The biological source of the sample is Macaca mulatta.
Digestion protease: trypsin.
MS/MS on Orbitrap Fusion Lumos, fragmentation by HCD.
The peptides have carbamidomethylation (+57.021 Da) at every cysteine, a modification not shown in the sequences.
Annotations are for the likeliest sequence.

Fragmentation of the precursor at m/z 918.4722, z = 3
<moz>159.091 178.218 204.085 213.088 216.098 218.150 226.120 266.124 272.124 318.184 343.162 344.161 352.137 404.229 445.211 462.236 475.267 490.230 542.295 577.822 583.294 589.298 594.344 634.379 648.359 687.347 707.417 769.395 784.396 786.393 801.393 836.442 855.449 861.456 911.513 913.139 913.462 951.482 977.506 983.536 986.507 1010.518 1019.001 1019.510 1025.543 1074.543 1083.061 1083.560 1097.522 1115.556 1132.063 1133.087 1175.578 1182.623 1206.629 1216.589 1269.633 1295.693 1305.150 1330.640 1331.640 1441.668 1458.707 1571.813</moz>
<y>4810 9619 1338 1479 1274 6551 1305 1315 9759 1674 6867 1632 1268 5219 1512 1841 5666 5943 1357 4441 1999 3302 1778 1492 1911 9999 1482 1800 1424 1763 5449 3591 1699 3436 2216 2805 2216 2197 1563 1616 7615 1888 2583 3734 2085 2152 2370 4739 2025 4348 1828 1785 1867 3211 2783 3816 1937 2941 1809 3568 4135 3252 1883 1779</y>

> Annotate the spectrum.
y6 687.347, b3 272.124, y9 986.507, b4 343.162, y2 218.150, b5 490.230, y4 475.267, y7 801.393, y3 404.229, immonium W 159.091, b10 1083.560, y10 1115.556, y12 isotope 1331.640, y11 1216.589, y18++ isotope 1019.510, b8-H2O 836.442, y12 1330.640, b6 589.298, y13-NH3 1441.668, b11 1182.623, y18++ 1019.001, y19++ 1083.061, y19-NH3++ 1074.543, b12++ 648.359, y13 1458.707, a5 462.236, y14++ 786.393, int PD 213.088, int HQ 266.124, int NT 216.098

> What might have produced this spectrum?
GDVAFVKHQTVLQNTEGKNPDAWAK [0.99]

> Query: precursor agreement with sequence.
The theoretical value, m/z 918.4717, yields a relative error of +0.5 ppm.